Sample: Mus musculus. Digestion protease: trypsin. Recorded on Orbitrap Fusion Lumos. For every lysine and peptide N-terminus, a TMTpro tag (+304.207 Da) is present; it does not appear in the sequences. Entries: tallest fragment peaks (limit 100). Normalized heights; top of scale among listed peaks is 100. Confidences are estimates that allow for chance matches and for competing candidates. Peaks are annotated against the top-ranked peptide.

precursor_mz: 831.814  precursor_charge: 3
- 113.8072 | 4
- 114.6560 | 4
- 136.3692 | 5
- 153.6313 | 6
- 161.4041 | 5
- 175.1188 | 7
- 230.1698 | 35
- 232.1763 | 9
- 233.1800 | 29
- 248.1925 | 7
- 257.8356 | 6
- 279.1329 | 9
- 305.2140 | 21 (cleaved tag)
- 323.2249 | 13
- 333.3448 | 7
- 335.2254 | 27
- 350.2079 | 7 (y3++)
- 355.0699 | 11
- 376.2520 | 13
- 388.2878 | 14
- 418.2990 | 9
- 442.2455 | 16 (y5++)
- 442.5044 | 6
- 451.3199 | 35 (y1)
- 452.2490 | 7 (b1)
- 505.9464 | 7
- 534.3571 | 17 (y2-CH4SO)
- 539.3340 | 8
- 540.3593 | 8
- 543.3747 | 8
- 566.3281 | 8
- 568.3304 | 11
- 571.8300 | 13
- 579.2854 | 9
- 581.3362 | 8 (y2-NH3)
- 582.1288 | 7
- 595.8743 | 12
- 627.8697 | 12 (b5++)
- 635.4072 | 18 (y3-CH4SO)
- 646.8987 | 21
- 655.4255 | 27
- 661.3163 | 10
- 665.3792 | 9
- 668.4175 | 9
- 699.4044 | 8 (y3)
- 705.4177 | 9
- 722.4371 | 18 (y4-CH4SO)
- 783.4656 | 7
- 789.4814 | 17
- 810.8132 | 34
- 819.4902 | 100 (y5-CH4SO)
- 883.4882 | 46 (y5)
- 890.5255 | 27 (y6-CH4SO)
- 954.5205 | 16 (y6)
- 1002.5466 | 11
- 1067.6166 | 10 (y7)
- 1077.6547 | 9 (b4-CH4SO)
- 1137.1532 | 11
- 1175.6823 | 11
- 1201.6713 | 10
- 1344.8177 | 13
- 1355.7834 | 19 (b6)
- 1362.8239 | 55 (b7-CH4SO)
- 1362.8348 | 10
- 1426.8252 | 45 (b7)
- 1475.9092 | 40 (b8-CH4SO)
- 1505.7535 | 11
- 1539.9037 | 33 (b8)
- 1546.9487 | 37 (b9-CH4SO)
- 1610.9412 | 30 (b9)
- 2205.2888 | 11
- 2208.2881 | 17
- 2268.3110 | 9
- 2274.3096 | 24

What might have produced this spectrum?
M(ox)QKEITALAPSTM(ox)K, confident, 99%

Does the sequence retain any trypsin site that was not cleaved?
The chain stayed uncut after K3, which makes 1.